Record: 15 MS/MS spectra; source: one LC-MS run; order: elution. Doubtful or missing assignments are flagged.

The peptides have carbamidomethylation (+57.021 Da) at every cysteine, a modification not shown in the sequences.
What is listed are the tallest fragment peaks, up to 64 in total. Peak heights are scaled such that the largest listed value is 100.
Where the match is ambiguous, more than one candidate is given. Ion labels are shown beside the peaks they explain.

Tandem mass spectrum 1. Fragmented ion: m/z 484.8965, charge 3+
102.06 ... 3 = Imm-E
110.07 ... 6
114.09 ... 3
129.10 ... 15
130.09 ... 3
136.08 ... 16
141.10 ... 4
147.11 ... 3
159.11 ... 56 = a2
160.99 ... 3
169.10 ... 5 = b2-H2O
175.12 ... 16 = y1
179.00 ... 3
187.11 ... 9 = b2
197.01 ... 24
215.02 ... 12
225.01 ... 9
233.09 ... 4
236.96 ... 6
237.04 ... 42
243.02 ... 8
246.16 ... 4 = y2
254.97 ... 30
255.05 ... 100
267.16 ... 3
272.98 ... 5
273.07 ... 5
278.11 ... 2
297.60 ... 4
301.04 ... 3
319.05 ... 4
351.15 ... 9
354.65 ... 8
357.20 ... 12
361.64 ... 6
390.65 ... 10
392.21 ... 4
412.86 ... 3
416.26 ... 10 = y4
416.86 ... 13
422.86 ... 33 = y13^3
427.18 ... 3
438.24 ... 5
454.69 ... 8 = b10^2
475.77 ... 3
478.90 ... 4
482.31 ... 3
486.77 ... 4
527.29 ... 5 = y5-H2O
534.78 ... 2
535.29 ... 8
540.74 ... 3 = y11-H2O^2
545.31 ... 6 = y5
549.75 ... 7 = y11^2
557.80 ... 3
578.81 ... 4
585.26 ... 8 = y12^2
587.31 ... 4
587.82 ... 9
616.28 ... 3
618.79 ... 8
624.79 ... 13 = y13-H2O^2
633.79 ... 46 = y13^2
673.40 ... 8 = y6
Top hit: SVPAASGGDKEAVAR, carrying a calcium ion in place of two protons (+37.947 Da) at an undetermined site (90%)

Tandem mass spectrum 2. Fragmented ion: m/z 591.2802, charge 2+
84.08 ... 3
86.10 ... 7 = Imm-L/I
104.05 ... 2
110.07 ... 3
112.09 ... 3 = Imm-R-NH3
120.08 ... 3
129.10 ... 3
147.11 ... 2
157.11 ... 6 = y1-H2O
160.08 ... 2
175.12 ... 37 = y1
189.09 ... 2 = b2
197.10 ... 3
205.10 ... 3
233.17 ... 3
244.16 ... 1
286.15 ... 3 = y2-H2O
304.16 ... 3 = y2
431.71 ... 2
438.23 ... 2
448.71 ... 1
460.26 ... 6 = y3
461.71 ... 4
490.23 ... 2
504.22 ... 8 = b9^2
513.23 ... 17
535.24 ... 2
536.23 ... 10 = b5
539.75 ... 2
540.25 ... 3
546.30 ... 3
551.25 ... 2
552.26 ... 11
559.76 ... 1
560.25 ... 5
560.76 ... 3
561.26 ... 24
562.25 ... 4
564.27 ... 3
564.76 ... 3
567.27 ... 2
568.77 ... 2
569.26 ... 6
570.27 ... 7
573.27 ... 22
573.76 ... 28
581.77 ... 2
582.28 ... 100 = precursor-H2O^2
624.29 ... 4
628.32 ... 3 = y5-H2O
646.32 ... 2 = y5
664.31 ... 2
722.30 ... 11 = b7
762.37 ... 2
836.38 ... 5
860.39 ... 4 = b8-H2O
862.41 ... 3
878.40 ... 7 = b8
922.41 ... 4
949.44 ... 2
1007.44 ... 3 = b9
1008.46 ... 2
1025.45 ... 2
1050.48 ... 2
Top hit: STLPDADRER, carrying a sodium ion in place of a proton (+21.982 Da) at an undetermined site (90%)

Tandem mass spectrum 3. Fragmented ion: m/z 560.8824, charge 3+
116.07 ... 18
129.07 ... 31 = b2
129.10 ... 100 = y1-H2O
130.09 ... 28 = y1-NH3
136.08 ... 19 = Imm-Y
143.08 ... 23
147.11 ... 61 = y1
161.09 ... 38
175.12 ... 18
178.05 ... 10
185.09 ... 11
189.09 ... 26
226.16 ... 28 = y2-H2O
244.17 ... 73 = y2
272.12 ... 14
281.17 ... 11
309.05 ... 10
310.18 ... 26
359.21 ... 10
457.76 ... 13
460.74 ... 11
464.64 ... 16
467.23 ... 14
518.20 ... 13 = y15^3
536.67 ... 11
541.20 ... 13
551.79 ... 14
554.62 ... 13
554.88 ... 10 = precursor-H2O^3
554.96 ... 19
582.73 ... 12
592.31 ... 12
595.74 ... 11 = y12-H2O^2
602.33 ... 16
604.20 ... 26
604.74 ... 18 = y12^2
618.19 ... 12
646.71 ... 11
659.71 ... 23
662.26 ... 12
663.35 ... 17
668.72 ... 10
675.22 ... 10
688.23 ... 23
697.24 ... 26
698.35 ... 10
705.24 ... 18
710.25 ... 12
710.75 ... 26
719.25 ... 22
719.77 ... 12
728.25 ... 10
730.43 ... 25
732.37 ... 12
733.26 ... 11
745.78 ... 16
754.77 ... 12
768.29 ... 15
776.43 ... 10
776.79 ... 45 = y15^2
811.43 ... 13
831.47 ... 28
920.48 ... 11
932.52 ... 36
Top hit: GADNDGSGSESGYTTPK + a calcium ion in place of two protons (+37.947 Da) (site open) (40%)

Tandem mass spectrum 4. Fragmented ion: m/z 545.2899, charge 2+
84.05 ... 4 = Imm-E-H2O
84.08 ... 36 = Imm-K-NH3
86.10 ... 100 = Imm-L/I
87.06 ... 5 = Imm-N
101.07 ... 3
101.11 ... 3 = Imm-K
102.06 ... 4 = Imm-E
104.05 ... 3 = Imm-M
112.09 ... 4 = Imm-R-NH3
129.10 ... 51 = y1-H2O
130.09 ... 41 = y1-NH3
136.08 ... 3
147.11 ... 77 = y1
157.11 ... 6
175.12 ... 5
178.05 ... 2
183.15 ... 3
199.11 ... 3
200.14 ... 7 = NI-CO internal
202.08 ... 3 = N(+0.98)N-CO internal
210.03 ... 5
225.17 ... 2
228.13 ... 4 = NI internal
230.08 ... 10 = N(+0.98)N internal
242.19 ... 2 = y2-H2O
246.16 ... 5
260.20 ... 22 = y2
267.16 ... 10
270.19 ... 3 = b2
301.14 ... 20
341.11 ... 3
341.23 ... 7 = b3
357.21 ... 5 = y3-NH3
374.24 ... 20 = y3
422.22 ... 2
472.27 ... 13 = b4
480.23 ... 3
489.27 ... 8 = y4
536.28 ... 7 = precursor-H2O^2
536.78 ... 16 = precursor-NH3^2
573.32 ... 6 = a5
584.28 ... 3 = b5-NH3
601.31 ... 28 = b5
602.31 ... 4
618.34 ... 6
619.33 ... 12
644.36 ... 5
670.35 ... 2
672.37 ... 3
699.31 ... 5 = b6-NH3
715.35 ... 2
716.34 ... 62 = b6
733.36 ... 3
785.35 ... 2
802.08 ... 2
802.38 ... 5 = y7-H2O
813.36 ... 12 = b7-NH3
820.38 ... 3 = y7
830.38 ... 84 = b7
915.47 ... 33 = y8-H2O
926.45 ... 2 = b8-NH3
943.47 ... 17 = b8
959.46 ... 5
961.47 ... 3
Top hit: RLAMEN(+0.98)NIK (99%)

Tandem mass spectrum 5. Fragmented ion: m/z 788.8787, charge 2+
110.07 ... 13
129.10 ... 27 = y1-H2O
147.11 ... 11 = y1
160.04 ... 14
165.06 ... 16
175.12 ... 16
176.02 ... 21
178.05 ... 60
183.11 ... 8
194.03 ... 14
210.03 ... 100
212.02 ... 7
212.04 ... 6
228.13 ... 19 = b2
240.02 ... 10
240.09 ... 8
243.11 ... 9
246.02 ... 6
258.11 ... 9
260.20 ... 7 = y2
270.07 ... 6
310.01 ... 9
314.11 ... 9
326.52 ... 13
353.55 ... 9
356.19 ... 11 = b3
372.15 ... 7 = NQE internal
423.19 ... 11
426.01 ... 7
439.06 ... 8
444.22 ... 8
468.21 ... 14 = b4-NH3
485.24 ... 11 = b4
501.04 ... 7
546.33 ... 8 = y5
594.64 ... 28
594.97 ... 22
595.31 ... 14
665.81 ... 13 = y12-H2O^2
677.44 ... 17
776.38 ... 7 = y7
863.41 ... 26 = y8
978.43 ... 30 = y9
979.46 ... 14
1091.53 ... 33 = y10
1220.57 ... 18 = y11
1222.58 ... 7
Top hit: LNQELDSDDSAQLK via the M+1 peak (99%)

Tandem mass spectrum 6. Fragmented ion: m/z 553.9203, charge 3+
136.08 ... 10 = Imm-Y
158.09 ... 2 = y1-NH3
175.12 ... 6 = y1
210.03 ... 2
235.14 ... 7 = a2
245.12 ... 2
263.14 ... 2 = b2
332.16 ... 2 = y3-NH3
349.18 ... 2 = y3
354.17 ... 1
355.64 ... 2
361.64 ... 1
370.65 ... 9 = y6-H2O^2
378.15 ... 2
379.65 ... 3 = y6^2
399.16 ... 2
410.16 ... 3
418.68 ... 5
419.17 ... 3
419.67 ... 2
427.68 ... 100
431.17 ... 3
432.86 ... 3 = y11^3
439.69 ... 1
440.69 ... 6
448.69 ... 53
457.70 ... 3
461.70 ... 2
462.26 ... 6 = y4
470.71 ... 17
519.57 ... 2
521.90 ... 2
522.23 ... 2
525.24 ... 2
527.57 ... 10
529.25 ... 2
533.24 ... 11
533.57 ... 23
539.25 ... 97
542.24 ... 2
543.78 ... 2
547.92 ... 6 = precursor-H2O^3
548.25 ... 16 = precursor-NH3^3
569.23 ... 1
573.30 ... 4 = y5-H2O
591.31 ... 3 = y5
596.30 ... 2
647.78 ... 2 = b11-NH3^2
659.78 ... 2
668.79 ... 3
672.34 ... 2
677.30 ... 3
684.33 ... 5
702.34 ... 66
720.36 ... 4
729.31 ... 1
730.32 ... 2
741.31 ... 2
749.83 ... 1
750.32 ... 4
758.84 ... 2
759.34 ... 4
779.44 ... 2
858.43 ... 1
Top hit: VYTMGPPREELSSR with a calcium ion in place of two protons (+37.947 Da) (unlocalised) (75%)

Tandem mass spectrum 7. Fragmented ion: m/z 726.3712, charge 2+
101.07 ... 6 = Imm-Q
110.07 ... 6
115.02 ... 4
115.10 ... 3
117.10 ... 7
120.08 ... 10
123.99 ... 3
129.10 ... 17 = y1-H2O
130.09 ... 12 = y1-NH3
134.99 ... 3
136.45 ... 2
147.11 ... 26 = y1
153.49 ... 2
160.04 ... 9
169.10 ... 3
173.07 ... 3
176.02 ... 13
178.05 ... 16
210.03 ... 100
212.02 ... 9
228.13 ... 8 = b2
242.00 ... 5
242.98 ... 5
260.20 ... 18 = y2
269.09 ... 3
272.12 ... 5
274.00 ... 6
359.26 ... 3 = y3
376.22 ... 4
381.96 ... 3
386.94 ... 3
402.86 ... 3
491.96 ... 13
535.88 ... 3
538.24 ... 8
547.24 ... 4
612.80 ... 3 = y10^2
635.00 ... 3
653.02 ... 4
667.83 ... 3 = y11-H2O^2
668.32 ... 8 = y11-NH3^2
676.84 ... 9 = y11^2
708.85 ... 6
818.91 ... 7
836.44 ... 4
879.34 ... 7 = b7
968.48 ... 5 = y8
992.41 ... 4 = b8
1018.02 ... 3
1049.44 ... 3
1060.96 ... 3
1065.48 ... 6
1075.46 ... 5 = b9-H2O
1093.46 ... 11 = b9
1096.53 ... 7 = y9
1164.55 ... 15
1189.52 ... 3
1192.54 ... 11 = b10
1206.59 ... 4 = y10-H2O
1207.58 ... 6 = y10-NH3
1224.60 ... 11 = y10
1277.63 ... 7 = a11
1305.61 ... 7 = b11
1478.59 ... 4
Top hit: VQQQEDEITVLK with a sodium ion in place of a proton (+21.982 Da); the site is not settled (90%)

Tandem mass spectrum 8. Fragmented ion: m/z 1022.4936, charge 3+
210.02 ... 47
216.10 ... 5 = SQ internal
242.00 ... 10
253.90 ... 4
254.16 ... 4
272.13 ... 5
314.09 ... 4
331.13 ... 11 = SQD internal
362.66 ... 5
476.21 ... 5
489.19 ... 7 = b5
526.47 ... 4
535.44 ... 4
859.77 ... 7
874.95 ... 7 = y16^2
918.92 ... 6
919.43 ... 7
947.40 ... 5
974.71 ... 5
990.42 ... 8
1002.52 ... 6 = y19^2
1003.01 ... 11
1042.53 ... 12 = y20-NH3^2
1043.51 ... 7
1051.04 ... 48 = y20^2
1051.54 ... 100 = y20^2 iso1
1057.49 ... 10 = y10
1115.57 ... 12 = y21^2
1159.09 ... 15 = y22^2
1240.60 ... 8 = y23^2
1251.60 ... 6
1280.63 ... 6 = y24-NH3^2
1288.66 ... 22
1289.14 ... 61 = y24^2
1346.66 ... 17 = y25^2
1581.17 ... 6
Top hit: SASQDPYSQ(+0.98)PPGTPRPLIDSYSQTSGTAR (90%)

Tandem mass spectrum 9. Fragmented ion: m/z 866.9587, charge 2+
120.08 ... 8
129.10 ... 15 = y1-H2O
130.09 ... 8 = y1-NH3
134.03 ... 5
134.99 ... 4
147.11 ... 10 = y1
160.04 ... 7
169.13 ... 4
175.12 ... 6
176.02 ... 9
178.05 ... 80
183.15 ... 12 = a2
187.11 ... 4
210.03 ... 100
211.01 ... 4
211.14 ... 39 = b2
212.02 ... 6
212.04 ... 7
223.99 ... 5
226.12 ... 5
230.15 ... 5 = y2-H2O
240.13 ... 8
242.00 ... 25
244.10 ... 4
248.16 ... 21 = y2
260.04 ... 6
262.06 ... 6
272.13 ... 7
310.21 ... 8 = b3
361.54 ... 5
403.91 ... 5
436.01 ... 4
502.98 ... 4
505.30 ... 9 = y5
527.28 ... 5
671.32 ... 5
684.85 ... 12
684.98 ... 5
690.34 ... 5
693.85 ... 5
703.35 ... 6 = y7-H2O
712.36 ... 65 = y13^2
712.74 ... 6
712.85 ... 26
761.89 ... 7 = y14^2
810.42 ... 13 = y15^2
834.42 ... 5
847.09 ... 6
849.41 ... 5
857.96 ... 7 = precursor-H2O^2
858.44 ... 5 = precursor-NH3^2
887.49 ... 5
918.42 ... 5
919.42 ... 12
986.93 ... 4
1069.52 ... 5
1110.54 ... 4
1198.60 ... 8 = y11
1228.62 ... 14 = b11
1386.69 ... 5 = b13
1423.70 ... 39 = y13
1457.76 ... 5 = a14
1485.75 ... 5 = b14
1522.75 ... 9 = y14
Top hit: LPVPQNEVITDASVTK plus a sodium ion in place of a proton (+21.982 Da), site not determined (90%)

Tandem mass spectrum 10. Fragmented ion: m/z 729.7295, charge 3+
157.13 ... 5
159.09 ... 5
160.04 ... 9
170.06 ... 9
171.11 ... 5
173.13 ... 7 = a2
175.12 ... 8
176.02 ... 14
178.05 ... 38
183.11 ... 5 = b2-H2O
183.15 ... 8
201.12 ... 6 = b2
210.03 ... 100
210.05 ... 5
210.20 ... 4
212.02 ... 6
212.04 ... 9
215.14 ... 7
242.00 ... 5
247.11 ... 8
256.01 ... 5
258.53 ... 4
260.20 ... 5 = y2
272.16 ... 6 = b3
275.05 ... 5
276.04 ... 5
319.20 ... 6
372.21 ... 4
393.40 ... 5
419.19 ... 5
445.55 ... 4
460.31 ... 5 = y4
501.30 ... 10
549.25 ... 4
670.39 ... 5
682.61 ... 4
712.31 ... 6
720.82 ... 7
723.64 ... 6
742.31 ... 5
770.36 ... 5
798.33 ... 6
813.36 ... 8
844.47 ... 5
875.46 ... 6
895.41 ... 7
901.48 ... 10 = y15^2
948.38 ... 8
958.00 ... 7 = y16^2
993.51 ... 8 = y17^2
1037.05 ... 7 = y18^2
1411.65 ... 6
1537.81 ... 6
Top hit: LSALESRVQQQEDEITVLK via the M+1 peak (85%)

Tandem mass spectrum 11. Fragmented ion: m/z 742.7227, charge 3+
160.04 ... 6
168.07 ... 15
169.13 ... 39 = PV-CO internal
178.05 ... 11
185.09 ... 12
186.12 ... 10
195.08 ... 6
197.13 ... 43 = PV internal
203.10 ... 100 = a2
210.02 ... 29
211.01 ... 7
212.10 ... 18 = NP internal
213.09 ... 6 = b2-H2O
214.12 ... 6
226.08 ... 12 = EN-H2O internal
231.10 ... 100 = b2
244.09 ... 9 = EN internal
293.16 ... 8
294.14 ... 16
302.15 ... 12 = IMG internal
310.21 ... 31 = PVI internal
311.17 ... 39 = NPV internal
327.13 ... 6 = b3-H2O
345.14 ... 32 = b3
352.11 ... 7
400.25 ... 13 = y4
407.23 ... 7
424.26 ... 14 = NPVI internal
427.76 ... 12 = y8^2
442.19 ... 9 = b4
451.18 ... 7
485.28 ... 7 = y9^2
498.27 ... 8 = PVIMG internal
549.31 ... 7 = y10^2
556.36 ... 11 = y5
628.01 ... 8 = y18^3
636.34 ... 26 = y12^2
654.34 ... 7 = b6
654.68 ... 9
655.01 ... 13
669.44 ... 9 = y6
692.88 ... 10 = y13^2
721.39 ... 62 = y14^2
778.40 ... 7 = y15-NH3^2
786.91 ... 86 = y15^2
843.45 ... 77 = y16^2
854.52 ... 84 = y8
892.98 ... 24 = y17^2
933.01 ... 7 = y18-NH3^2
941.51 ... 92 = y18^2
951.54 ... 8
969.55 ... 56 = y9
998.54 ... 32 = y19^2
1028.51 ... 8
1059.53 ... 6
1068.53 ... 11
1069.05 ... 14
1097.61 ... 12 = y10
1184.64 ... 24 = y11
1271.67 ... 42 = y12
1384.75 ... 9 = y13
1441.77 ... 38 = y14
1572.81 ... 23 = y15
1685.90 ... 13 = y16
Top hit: TENPVIMGLSSQN(+0.98)GQLRGPVK (99%)

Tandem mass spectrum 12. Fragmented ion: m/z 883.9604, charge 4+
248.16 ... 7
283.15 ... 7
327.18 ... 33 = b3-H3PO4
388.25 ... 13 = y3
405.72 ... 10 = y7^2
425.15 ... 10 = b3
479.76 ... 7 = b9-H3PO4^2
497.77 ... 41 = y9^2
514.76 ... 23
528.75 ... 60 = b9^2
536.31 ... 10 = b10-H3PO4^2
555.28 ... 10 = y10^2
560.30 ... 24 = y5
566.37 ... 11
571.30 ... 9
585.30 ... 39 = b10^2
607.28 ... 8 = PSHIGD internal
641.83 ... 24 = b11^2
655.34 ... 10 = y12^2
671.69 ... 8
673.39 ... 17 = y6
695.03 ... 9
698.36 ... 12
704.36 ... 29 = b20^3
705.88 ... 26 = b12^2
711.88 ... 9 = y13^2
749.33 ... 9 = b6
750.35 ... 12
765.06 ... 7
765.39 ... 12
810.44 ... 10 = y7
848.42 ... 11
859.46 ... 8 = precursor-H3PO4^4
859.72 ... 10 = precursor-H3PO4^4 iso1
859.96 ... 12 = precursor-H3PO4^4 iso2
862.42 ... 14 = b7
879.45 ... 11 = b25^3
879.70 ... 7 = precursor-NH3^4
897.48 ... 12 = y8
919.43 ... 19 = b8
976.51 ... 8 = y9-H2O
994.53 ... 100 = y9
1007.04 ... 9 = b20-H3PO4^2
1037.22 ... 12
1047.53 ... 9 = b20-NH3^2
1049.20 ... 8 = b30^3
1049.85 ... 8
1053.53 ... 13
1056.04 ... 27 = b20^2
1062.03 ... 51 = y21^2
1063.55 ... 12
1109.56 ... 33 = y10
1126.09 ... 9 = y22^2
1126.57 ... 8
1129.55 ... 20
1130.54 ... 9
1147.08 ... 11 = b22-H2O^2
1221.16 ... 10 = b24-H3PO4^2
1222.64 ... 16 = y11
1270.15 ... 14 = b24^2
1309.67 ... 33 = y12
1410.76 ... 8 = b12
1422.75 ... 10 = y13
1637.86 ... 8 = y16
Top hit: RTS(+79.97)PQVLGHILKPGTTESGALSLDPSHIGDLQK (85%); else RT(+79.97)SPQVLGHILKPGTTESGALSLDPSHIGDLQK (10%)

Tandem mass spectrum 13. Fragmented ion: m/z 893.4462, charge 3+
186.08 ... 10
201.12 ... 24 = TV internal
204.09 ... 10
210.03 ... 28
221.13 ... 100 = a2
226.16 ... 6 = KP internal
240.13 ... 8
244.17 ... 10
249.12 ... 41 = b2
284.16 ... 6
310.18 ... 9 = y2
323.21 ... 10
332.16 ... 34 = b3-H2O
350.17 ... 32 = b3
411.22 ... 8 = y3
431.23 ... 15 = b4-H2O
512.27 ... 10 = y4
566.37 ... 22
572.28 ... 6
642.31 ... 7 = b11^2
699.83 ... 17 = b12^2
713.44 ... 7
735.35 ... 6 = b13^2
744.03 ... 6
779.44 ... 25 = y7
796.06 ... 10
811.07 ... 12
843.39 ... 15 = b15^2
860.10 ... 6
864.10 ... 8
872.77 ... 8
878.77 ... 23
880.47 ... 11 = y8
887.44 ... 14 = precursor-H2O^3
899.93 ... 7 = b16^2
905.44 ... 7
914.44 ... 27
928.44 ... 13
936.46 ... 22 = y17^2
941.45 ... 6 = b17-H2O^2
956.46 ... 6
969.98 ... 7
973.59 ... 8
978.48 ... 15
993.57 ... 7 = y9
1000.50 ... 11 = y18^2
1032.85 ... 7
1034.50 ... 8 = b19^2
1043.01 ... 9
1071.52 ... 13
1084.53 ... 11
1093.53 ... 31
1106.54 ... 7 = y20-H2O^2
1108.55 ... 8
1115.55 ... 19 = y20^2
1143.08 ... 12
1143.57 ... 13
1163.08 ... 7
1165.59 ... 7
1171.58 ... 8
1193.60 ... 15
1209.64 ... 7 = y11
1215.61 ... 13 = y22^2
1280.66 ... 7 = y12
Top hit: TFTVTEKPEVIDASELTPAVTTYK and a potassium ion in place of a proton (+37.956 Da), position not fixed by the fragments (90%)

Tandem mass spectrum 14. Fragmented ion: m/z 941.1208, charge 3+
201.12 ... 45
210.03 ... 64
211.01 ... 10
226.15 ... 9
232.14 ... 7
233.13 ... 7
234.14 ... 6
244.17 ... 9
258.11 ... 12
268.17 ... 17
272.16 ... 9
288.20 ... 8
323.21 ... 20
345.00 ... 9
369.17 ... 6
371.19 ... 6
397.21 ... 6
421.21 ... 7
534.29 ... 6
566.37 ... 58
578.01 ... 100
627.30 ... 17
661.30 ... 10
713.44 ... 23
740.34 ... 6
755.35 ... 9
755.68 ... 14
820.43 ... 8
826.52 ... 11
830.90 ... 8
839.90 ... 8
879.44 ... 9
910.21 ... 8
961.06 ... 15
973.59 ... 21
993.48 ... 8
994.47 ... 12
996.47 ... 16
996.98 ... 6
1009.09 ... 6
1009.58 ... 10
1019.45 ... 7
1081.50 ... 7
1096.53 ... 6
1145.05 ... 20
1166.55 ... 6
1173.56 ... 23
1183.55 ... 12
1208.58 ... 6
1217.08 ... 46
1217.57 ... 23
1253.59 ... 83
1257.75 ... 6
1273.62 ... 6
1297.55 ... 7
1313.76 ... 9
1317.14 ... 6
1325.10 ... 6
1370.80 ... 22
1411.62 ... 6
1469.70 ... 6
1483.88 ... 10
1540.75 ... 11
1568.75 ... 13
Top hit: none found

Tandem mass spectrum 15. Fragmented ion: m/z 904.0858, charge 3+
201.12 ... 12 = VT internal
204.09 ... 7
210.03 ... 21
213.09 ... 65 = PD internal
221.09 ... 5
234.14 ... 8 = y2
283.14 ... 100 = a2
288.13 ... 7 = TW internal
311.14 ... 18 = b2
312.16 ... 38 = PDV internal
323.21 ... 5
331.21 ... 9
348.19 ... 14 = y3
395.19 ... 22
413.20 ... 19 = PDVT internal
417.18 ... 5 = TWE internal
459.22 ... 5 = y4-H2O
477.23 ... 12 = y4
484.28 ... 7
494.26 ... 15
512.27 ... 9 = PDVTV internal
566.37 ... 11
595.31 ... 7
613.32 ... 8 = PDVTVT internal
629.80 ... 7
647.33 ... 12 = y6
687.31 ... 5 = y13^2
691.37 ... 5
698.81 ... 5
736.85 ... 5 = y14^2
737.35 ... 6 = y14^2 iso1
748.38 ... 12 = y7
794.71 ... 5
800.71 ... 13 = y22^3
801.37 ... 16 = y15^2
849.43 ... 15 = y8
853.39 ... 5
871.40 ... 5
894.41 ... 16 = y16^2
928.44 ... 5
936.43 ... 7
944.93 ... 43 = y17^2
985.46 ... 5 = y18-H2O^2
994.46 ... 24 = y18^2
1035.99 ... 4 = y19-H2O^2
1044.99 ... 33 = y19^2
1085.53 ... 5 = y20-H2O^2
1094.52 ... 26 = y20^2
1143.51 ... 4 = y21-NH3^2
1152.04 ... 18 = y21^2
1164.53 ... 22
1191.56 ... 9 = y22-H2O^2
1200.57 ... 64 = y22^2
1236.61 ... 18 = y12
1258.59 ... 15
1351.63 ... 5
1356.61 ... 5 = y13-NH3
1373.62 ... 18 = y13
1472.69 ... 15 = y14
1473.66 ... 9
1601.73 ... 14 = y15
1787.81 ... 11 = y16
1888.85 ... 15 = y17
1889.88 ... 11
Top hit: YFPDVTVTWEVDGTTQTTGIENSK with a sodium ion in place of a proton (+21.982 Da); the site is not settled (90%)

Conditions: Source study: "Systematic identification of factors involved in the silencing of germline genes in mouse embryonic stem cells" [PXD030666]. Taxonomy: Mus musculus. Lysis in Tris/NaCl/Triton buffer with sonication; anti-USP7 immunoprecipitation on Protein A/G magnetic beads; SDS elution; trypsin digestion; nanoLC-MS/MS on EASY-nLC 1000 coupled to a Q Exactive Plus. The sample: material: embryonic stem cells; genotype: Usp7 knockout; treatment: anti-USP7 immunoprecipitation; extract: USP7 immunoprecipitate. The digestion used trypsin. Instrument used: Q Exactive Plus.